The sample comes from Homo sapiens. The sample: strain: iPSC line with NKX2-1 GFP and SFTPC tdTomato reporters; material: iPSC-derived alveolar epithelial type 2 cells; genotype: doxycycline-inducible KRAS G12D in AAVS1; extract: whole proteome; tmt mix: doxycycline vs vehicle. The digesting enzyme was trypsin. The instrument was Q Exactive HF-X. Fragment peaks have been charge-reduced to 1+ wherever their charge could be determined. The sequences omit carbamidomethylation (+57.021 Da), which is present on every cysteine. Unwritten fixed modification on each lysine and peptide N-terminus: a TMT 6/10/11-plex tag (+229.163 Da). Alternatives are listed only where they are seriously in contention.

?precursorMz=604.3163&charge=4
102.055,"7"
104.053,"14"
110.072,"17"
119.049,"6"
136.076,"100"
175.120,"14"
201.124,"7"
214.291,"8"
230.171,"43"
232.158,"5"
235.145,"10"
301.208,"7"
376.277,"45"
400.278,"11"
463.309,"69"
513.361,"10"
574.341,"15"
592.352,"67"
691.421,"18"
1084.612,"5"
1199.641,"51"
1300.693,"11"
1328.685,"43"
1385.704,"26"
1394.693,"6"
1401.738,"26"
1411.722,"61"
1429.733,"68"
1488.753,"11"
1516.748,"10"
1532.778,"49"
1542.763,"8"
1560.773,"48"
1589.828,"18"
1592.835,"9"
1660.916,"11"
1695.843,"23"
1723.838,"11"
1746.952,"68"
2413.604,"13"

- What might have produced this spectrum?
  AVIHYRDDETMYVESK
Posterior probability: 0.99

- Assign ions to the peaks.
  y1 376.277, y2 463.309, y2^2 232.158, y3 592.352, y4 691.421, b1 301.208, b2 400.278, b3 513.361, b7 1084.612, b8 1199.641, b9 1328.685, b10 1429.733, b11 1560.773, b12 1723.838, y3-H2O 574.341, b10-H2O 1411.722, b11-H2O 1542.763, a9 1300.693, a10 1401.738, a11 1532.778, a12 1695.843, E immonium 102.055, M immonium 104.053, H immonium 110.072, Y immonium 136.076, cleaved tag 230.171

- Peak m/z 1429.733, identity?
  Peak m/z 1429.733 -> b10: the first 10 residues (AVIHYRDDET), charge 1+.

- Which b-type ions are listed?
  b1, b2, b3, b7, b8, b9, b10, b11 and b12.

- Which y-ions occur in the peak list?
  y1, y2, y3 and y4.